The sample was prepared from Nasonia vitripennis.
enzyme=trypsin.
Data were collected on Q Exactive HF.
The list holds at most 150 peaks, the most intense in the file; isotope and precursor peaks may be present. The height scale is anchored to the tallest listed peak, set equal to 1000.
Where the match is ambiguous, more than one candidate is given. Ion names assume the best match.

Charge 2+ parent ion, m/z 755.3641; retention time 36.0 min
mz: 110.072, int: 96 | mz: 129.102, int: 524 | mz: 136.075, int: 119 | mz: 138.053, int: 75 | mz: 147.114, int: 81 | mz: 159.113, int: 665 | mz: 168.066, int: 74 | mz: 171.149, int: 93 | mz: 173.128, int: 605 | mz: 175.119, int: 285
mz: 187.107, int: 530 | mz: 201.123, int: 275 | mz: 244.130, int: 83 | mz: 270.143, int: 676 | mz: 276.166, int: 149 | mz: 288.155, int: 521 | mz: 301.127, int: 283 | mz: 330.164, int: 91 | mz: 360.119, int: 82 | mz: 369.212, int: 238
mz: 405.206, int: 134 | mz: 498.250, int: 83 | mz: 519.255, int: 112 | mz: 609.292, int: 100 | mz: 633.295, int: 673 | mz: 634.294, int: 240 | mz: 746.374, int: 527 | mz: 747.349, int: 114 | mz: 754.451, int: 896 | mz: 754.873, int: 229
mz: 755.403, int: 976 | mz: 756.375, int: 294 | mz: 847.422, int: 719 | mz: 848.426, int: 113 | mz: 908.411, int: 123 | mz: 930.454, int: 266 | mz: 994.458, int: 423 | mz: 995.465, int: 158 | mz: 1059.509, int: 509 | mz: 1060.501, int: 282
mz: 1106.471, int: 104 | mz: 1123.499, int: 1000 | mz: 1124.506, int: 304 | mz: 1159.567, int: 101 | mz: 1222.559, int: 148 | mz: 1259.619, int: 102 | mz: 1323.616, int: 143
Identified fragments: 1123.499 = y9, 847.422 = y7, 270.143 = b3-18, 633.295 = y5, 159.113 = a2, 173.128 = int VT-28, 187.107 = b2, 746.374 = y6, 288.155 = b3, 1059.509 = y9-64, 994.458 = y8, 1124.506 = y9+i, 175.119 = y1, 201.123 = int VT, 930.454 = y8-64, 634.294 = y5+i, 369.212 = b4-18, 995.465 = y8+i, 276.166 = y2, 1222.559 = y10, 1323.616 = y11, 405.206 = y3, 848.426 = y7+i, 519.255 = y4, 1106.471 = y9-17, 1259.619 = y11-64, 330.164 = int TVE, 498.250 = b5-18
Top candidate: SVTVEM[+15.9949]TINNETR
Estimated confidence: 0.99
Calculated monoisotopic mass: 1508.7141 Da; Intensity explained: 68%; Cleavages seen: 11 of 12; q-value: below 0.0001; Precursor neutral mass: 1508.714 Da; Residues whose order the peaks leave open: S1-V2